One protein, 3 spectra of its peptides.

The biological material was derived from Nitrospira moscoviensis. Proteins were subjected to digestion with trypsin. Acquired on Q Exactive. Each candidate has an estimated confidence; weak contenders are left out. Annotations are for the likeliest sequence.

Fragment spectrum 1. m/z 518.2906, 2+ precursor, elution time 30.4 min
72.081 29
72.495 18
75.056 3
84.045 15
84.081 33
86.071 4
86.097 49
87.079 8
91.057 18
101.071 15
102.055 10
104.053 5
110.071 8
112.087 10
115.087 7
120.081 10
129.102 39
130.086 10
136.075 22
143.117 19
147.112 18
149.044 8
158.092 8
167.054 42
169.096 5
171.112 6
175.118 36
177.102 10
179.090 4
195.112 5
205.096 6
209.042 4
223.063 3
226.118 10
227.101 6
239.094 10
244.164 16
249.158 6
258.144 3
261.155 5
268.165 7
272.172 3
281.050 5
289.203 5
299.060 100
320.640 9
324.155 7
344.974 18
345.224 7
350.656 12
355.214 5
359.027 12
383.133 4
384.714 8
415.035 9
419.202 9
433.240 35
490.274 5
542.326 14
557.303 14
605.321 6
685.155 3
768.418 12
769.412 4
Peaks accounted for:
ion	m/z
immonium E-H2O	84.045
immonium K-NH3	84.081
immonium L/I	86.097
immonium E	102.055
y1-H2O	129.102
y1-NH3	130.086
a2	143.117
y1	147.112
b2	171.112
y2	261.155
b3	268.165
internal-PPE	324.155
y7^2+	384.714
y8^2+	433.240
y5	542.326
internal-PPEPLA	605.321
y7	768.418
Ranking:
  GIPPEPLANK: 90%

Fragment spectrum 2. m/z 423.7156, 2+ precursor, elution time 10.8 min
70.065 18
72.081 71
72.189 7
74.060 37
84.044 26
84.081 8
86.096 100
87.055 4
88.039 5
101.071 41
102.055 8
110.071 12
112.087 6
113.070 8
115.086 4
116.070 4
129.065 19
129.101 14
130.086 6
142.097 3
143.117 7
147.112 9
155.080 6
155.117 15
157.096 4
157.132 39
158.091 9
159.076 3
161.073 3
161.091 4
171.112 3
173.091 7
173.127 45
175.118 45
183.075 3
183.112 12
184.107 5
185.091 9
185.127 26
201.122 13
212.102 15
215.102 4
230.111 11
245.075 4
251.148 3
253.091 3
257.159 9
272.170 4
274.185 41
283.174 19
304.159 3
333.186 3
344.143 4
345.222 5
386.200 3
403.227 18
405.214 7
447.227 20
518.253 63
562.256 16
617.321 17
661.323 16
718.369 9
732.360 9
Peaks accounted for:
ion	m/z
immonium V	72.081
immonium T	74.060
immonium E-H2O	84.044
immonium D	88.039
a2	101.071
immonium E	102.055
immonium R-NH3	112.087
b2	129.065
y1-NH3	158.091
y1	175.118
b3-H2O	212.102
b3	230.111
y2-NH3	257.159
y2	274.185
internal-VDE	344.143
y3-NH3	386.200
y3	403.227
y4	518.253
y5	617.321
y6	718.369
Ranking:
  GATVDEVR: 99%
Further peaks fit a co-eluting peptide: LAVDNGTR [z=2] - b2 185.127, y3 333.186, y4 447.227, y5 562.256, y6 661.323, y7 732.360

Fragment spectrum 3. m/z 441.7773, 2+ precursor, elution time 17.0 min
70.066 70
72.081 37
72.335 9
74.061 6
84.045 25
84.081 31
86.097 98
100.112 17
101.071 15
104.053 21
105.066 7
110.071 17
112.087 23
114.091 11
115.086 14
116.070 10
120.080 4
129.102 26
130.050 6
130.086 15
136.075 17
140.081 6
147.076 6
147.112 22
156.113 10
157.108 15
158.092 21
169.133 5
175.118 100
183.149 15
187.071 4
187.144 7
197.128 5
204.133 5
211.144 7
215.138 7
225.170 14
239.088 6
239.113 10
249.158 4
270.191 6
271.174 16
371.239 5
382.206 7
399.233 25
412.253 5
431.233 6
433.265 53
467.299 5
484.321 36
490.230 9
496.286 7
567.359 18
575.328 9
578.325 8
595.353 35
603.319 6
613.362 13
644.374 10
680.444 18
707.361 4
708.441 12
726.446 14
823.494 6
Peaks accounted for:
ion	m/z
immonium P	70.066
immonium V	72.081
immonium E-H2O	84.045
immonium L/I	86.097
immonium R-NH3	112.087
y1-H2O	157.108
y1-NH3	158.092
internal-PV-CO	169.133
y1	175.118
internal-PV	197.128
b2	270.191
y2-NH3	271.174
a3	371.239
b3-NH3	382.206
b3	399.233
precursor-NH3^2+	433.265
y4-NH3	467.299
y4	484.321
b4	496.286
a5	567.359
b5-NH3	578.325
b5	595.353
y5	613.362
a6	680.444
b6	708.441
y6	726.446
Ranking:
  RIEPVLR: 99%

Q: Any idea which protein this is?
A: DUF5667 domain-containing protein (NITMOv2_1023, A0A0K2G948).

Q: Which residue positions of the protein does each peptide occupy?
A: GIPPEPLANK (65-74), RIEPVLR (87-93), GATVDEVR (133-140).

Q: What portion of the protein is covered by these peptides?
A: Coverage by residue: 25 of 298 (8%).